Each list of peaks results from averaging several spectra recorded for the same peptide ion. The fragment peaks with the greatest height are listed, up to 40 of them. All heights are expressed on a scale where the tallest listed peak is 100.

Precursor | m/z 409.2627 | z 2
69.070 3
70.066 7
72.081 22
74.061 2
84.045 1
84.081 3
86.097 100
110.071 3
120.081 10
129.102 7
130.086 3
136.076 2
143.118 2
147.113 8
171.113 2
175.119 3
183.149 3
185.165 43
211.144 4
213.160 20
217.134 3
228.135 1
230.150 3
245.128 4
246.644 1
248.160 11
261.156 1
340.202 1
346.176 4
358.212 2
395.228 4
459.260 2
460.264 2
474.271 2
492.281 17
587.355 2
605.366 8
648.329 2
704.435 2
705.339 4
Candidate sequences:
1) IVLPFTK 0.99
Explained intensity: 92% | Bonds covered: 6 of 6 | From protein: Phosphate transport system permease protein PstC (pstC, P0AGH8) | Protein positions: 218-224 | Protein's organism: Escherichia coli | Order not fixed by the main ion series: none
What each peak is:
- immonium P, 70.066
- immonium V, 72.081
- immonium T, 74.061
- immonium K-NH3, 84.081
- immonium L/I, 86.097
- immonium F, 120.081
- y1-H2O, 129.102
- y1-NH3, 130.086
- y1, 147.113
- internal LP-CO, 183.149
- a2, 185.165
- internal LP, 211.144
- b2, 213.160
- internal PF-CO, 217.134
- y2-H2O, 230.150
- internal PF, 245.128
- y4++, 246.644
- y2, 248.160
- internal PFT, 346.176
- internal LPF, 358.212
- y3, 395.228
- internal LPFT, 459.260
- y4-H2O, 474.271
- y4, 492.281
- y5-H2O, 587.355
- y5, 605.366
- y6, 704.435

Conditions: Sample source (organism): Escherichia coli. Note that fragmentation was by HCD.